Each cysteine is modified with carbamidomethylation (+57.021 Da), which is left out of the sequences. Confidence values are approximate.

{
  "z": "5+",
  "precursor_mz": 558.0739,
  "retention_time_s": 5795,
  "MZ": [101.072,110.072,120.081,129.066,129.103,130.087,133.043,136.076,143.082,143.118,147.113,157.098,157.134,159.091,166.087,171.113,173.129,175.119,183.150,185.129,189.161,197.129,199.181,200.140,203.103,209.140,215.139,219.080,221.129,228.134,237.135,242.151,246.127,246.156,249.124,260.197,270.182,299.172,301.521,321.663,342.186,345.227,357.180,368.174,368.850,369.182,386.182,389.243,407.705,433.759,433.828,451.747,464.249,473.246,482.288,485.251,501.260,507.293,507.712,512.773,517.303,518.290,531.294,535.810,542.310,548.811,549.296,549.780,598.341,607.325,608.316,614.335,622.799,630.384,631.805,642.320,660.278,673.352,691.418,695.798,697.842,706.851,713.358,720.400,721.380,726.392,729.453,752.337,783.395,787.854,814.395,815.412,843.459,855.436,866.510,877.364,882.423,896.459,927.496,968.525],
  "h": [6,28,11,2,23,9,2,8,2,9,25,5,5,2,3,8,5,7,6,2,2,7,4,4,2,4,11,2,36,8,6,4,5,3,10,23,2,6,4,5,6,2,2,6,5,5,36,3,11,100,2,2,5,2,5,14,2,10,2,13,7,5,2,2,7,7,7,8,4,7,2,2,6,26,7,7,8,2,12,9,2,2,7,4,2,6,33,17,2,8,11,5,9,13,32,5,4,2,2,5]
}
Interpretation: EIQNASHHVVM[+15.9949]ITGDNPLTACHVAR
P(correct): 0.90
Could also be: none in contention
Precursor mass error: -2.0 ppm
Explained intensity: 18%
Bonds covered: 10 of 24
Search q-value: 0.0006
Protein: Endoplasmic reticulum transmembrane helix translocase (ATP13A1, A0A8V0XGA8)
Location: 778-802
Observed mass: 2785.333 Da
Order not shown by the fragments: E1-M11, I12-N16
Peaks accounted for: [(101.07, "imm. Q"), (110.07, "imm. H"), (133.04, "imm. C(cam)"), (175.12, "y1"), (215.14, "a2"), (246.16, "y2"), (321.66, "y5²⁺"), (342.19, "y9³⁺"), (345.23, "y3"), (357.18, "y6²⁺"), (407.71, "y7²⁺"), (464.25, "y8²⁺"), (482.29, "y4"), (512.77, "y9²⁺"), (549.78, "b10-NH3²⁺"), (622.80, "b11-H2O²⁺"), (631.81, "b11²⁺"), (642.32, "y5"), (697.84, "y13-NH3²⁺"), (713.36, "y6"), (814.40, "y7"), (927.50, "y8")]
Another precursor seems to contribute: TFHVLQELK (2+), giving y1 147.11, b2 249.12, y2 260.20, b3 386.18, y3 389.24, b4 485.25, y4 517.30, b5 598.34, y5 630.38, y6 729.45, b7 855.44, y7 866.51, b8 968.53

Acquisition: Sample conditions: organism: Gallus gallus; fraction: high-pH fraction 7. Cleaved with trypsin. Instrument: Q Exactive (fragmentation by HCD).